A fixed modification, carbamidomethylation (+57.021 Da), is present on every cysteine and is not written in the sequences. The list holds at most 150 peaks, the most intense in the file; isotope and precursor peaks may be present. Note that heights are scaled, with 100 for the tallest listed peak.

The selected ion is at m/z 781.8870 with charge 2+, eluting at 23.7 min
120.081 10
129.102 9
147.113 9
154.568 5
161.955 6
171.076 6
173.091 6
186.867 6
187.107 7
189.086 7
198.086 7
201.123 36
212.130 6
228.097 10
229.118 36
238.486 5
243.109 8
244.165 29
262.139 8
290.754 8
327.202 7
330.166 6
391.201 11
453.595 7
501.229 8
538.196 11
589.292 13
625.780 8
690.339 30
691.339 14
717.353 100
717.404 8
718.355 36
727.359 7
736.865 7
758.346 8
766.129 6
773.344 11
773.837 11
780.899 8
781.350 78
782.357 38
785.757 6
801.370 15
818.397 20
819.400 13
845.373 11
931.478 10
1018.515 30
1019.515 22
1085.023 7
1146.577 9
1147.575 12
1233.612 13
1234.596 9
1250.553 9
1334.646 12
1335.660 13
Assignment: VETSGASLQTAQQDK
Confidence: firm, 99%
Alternatives: n/a
Chemical formula: C63H107N19O27 | Calculated monoisotopic mass: 1561.7584 Da | Mass error: +0.7 ppm | Explained intensity: 42% | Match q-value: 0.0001 | From protein: Lysozyme g (LOC115582400, A0A671VPD6) | Species: Sparus aurata | Precursor neutral mass: 1561.759 Da
Matched peaks: 147.11 (y1 +K), 262.14 (y2 +D), 589.29 (y5 +AQQ), 690.34 (y6 +T), 818.40 (y7 +Q), 931.48 (y8 +L), 1018.52 (y9 +S), 1146.58 (y11 +GA), 1233.61 (y12 +S), 1334.65 (y13 +T), 229.12 (b2 +VE), 330.17 (b3 +T), 129.10 (y1-H2O), 501.23 (y4-NH3), 801.37 (y7-NH3), 727.36 (b8-H2O), 201.12 (a2), 171.08 (TS-H2O internal), 173.09 (TA internal), 189.09 (TS internal), 691.34 (y6 M+1), 819.40 (y7 M+1), 1019.52 (y9 M+1), 1147.58 (y11 M+1), 1335.66 (y13 M+1)

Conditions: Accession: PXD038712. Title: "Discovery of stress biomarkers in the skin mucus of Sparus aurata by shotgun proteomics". The sample under study is from Sparus aurata. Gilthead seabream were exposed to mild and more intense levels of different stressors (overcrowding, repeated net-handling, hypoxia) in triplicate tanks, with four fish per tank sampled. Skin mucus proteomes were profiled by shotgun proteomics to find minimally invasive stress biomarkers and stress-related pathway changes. Recorded for this sample: material: skin mucus; treatment: hypoxia. Proteins were digested with trypsin. Analysis was carried out on Q Exactive.